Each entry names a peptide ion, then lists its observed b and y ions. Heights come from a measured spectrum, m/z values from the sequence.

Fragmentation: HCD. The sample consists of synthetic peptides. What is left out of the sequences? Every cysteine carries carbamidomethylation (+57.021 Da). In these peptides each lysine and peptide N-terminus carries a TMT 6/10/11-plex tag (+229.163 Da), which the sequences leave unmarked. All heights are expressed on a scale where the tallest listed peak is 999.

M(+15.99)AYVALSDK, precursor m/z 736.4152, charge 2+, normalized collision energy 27
<pre>
376.276 Th / 999 "y1"
377.206 Th / 210 "b1"
448.243 Th / 120 "b2"
491.303 Th / 90 "y2"
548.316 Th / 30 "y8++"
578.335 Th / 270 "y3"
611.306 Th / 180 "b3"
691.419 Th / 350 "y4"
710.374 Th / 190 "b4"
762.456 Th / 370 "y5"
781.412 Th / 140 "b5"
861.524 Th / 210 "y6"
894.496 Th / 70 "b6"
981.528 Th / 40 "b7"
1024.588 Th / 140 "y7"
1095.625 Th / 130 "y8"
1096.555 Th / 240 "b8"
</pre>

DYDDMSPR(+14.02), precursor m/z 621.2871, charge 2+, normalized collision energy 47
<pre>
189.135 Th / 340 "y1"
286.187 Th / 190 "y2"
345.197 Th / 360 "b1"
373.219 Th / 40 "y3"
504.260 Th / 420 "y4"
508.260 Th / 110 "b2"
619.287 Th / 130 "y5"
623.287 Th / 310 "b3"
734.314 Th / 30 "y6"
738.314 Th / 999 "b4"
869.355 Th / 100 "b5"
897.377 Th / 80 "y7"
956.387 Th / 20 "b6"
</pre>

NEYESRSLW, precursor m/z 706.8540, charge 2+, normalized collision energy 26
<pre>
205.097 Th / 210 "y1"
318.181 Th / 70 "y2"
344.213 Th / 180 "b1"
473.256 Th / 430 "b2"
504.751 Th / 370 "b6++"
548.267 Th / 210 "b7++"
604.809 Th / 579 "b8++"
636.319 Th / 140 "b3"
648.346 Th / 849 "y5"
765.362 Th / 999 "b4"
777.389 Th / 70 "y6"
852.394 Th / 90 "b5"
940.452 Th / 420 "y7"
1069.495 Th / 210 "y8"
</pre>

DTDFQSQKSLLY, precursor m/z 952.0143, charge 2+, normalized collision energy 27
<pre>
345.197 Th / 62 "b1"
561.272 Th / 250 "b3"
704.877 Th / 187 "b8++"
748.393 Th / 187 "b9++"
804.935 Th / 562 "b10++"
836.399 Th / 62 "b5"
861.477 Th / 999 "b11++"
1342.757 Th / 125 "y9"
</pre>

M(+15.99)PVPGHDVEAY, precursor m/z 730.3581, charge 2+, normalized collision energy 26
<pre>
182.081 Th / 20 "y1"
253.118 Th / 20 "y2"
377.206 Th / 70 "b1"
382.161 Th / 10 "y3"
432.734 Th / 80 "b6++"
481.229 Th / 20 "y4"
490.247 Th / 769 "b7++"
539.781 Th / 480 "b8++"
573.327 Th / 440 "b3"
604.303 Th / 999 "b9++"
639.821 Th / 719 "b10++"
727.401 Th / 70 "b5"
733.315 Th / 30 "y6"
790.337 Th / 10 "y7"
864.460 Th / 60 "b6"
887.389 Th / 190 "y8"
979.487 Th / 40 "b7"
1078.555 Th / 20 "b8"
1083.510 Th / 30 "y10"
</pre>

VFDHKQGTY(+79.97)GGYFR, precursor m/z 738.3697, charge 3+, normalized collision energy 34
<pre>
175.119 Th / 290 "y1"
322.187 Th / 80 "y2"
329.239 Th / 240 "b1"
476.307 Th / 80 "b2"
485.251 Th / 40 "y3"
542.272 Th / 20 "y4"
543.329 Th / 250 "b5++"
591.334 Th / 999 "b3"
599.294 Th / 50 "y5"
607.358 Th / 280 "b6++"
635.869 Th / 100 "b7++"
728.393 Th / 80 "b4"
743.358 Th / 160 "y10++"
807.908 Th / 30 "b9++"
811.888 Th / 879 "y11++"
842.323 Th / 20 "y6"
864.929 Th / 60 "b11++"
869.401 Th / 50 "y12++"
942.935 Th / 90 "y13++"
946.461 Th / 80 "b12++"
1000.392 Th / 110 "y8"
1019.995 Th / 160 "b13++"
</pre>

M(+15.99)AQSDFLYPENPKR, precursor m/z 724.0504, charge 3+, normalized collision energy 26
<pre>
372.240 Th / 333 "y4++"
696.896 Th / 999 "y9++"
778.360 Th / 333 "b5"
969.568 Th / 333 "y6"
</pre>

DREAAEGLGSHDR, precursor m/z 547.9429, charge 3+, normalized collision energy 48
<pre>
175.119 Th / 999 "y1"
214.106 Th / 70 "y3++"
251.153 Th / 180 "b2++"
257.622 Th / 30 "y4++"
290.146 Th / 130 "y2"
315.674 Th / 130 "b3++"
345.197 Th / 120 "b1"
351.193 Th / 70 "b4++"
386.711 Th / 50 "b5++"
427.205 Th / 80 "y3"
451.232 Th / 160 "b6++"
479.743 Th / 270 "b7++"
501.298 Th / 30 "b2"
514.237 Th / 70 "y4"
536.285 Th / 70 "b8++"
564.796 Th / 290 "b9++"
571.258 Th / 320 "y5"
608.312 Th / 100 "b10++"
630.341 Th / 20 "b3"
649.316 Th / 40 "y12++"
684.342 Th / 370 "y6"
701.378 Th / 30 "b4"
734.355 Th / 20 "b12++"
741.364 Th / 220 "y7"
870.406 Th / 80 "y8"
941.444 Th / 140 "y9"
958.479 Th / 90 "b7"
</pre>

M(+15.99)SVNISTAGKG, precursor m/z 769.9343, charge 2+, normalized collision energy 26
<pre>
377.206 Th / 350 "b1"
433.297 Th / 70 "y2"
464.238 Th / 130 "b2"
490.319 Th / 380 "y3"
561.356 Th / 230 "y4"
563.306 Th / 280 "b3"
662.403 Th / 270 "y5"
677.349 Th / 230 "b4"
732.418 Th / 889 "b10++"
749.435 Th / 999 "y6"
790.433 Th / 390 "b5"
862.520 Th / 230 "y7"
877.465 Th / 100 "b6"
976.562 Th / 420 "y8"
978.513 Th / 100 "b7"
1049.550 Th / 110 "b8"
1075.631 Th / 210 "y9"
1106.571 Th / 50 "b9"
1162.663 Th / 380 "y10"
</pre>

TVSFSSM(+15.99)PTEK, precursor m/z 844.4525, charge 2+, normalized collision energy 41
<pre>
331.218 Th / 999 "b1"
376.276 Th / 749 "y1"
430.286 Th / 569 "b2"
505.318 Th / 360 "y2"
517.318 Th / 619 "b3"
606.366 Th / 120 "y3"
664.387 Th / 290 "b4"
703.419 Th / 749 "y4"
751.419 Th / 330 "b5"
838.451 Th / 330 "b6"
</pre>

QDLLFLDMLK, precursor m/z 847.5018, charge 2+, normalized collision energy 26
<pre>
358.229 Th / 20 "b1"
376.276 Th / 20 "y1"
473.256 Th / 40 "b2"
586.340 Th / 20 "b3"
620.400 Th / 50 "y3"
699.424 Th / 30 "b4"
735.427 Th / 20 "y4"
846.492 Th / 20 "b5"
848.511 Th / 999 "y5"
959.576 Th / 10 "b6"
995.580 Th / 20 "y6"
1074.603 Th / 40 "b7"
1108.664 Th / 10 "y7"
1221.748 Th / 20 "y8"
</pre>

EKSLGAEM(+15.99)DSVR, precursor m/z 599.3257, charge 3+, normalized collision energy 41
<pre>
175.119 Th / 769 "y1"
274.187 Th / 90 "y2"
358.739 Th / 90 "b2++"
359.213 Th / 200 "b1"
361.219 Th / 999 "y3"
402.255 Th / 220 "b3++"
458.797 Th / 180 "b4++"
476.246 Th / 140 "y4"
487.308 Th / 370 "b5++"
522.826 Th / 420 "b6++"
587.348 Th / 480 "b7++"
660.865 Th / 20 "b8++"
718.379 Th / 50 "b9++"
719.382 Th / 50 "y11++"
811.429 Th / 30 "b11++"
916.587 Th / 10 "b4"
973.608 Th / 30 "b5"
1173.688 Th / 10 "b7"
</pre>

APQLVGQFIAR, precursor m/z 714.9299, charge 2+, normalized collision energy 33
<pre>
175.119 Th / 200 "y1"
246.156 Th / 30 "y2"
301.207 Th / 999 "b1"
359.240 Th / 20 "y3"
398.260 Th / 60 "b2"
506.309 Th / 30 "y4"
526.319 Th / 70 "b3"
564.830 Th / 160 "y10++"
634.367 Th / 10 "y5"
639.403 Th / 140 "b4"
691.389 Th / 140 "y6"
738.471 Th / 130 "b5"
790.457 Th / 120 "y7"
795.493 Th / 40 "b6"
903.541 Th / 90 "y8"
923.551 Th / 80 "b7"
1031.600 Th / 30 "y9"
1070.620 Th / 60 "b8"
1128.652 Th / 749 "y10"
1183.704 Th / 40 "b9"
1254.741 Th / 50 "b10"
</pre>